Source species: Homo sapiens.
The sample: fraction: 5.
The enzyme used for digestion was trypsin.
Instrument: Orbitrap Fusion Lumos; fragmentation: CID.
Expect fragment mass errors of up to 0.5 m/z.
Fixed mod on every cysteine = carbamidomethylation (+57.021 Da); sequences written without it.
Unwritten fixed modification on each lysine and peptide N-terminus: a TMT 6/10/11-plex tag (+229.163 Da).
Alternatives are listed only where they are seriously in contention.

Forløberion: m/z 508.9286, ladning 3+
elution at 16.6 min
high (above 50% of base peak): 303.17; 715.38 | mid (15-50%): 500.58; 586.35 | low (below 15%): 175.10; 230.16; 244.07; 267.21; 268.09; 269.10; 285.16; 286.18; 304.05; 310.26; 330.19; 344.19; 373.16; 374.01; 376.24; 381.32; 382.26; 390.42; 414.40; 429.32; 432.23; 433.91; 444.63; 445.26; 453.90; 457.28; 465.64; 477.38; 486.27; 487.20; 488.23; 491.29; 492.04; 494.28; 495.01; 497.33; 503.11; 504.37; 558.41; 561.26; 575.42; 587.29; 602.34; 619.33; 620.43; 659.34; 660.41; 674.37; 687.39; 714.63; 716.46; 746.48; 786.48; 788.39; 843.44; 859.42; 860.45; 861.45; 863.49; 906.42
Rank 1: TAEQSCDQK (0.99)
Modified residues: only the fixed ones
Calculated monoisotopic mass: 1523.7656 Da
Precursor mass error: -1.0 ppm
Bonds covered: 5 of 8
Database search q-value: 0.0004
Protein match: E3 ubiquitin-protein ligase UHRF1 (UHRF1, Q96T88)
Precursor neutral mass: 1523.764 Da
Residues the ladder does not order: T1-Q4
Interpreted peaks:
303.17 → a1
376.24 → y1
390.42 → y4++
433.91 → y5++
504.37 → y2
619.33 → y3
620.43 → y3 M+1
659.34 → b4
746.48 → b5
906.42 → b6